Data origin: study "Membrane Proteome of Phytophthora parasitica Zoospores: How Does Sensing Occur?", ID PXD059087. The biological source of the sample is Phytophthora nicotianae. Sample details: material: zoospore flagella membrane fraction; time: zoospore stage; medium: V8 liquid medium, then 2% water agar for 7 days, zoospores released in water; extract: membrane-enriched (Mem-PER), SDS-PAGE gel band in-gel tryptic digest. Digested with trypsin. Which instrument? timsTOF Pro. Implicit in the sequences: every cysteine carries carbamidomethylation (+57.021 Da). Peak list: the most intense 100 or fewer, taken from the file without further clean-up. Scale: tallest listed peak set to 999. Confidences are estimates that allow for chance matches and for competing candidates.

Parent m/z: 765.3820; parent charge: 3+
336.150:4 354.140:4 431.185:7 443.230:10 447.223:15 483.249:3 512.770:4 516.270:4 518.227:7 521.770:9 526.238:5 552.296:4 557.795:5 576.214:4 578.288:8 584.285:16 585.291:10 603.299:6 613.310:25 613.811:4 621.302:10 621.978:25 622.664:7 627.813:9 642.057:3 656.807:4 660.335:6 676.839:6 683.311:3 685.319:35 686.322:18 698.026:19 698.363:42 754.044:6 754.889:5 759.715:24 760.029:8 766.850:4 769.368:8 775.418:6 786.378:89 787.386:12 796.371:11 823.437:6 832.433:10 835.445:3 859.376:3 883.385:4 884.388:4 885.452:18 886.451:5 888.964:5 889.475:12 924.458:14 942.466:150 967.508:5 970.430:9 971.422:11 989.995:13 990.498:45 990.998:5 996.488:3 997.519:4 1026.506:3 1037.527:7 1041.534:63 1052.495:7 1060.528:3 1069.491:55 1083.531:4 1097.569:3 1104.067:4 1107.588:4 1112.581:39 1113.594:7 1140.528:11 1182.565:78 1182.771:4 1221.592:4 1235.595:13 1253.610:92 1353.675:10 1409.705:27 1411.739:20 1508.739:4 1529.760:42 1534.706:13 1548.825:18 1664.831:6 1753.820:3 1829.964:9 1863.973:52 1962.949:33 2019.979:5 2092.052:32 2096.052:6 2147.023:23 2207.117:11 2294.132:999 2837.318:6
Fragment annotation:
m/z 447.223: y4
m/z 584.285: y5
m/z 685.319: y6
m/z 786.378: y7
m/z 885.452: y8
m/z 443.230: y8^2
m/z 942.466: y9
m/z 1041.534: y10
m/z 1112.581: y11
m/z 1411.739: y14
m/z 1548.825: y15
m/z 832.433: y16^2
m/z 888.964: y17^2
m/z 1863.973: y18
m/z 989.995: y19^2
m/z 660.335: y19^3
m/z 2092.052: y20
m/z 2207.117: y21
m/z 1104.067: y21^2
m/z 431.185: b4
m/z 883.385: b8
m/z 970.430: b9
m/z 1069.491: b10
m/z 1182.565: b11
m/z 1253.610: b12
m/z 676.839: b13^2
m/z 1409.705: b14
m/z 754.889: b15^2
m/z 924.458: b18^2
m/z 1962.949: b19
m/z 2019.979: b20
m/z 769.368: y7-NH3
m/z 512.770: y10-NH3^2
m/z 823.437: y16-H2O^2
m/z 1037.527: y20-H2O^2
m/z 526.238: b10-H2O^2
m/z 1235.595: b12-H2O
m/z 759.715: parent-NH3^3
m/z 2294.132: parent
m/z 585.291: y5 iso1
m/z 686.322: y6 iso1
m/z 787.386: y7 iso1
m/z 884.388: b8 iso1
m/z 886.451: y8 iso1
m/z 1113.594: y11 iso1
Best match: SDLDSLDHSVLAVGVTTHN(+0.98)GQK (fairly confident) / SDLDSLDHSVLAVGVTTHNGQ(+0.98)K (doubtful)
Mass error: +2.4 ppm; Explained intensity: 80%; Bonds covered: 20 of 21; Stretches of unproven order: Q21-K22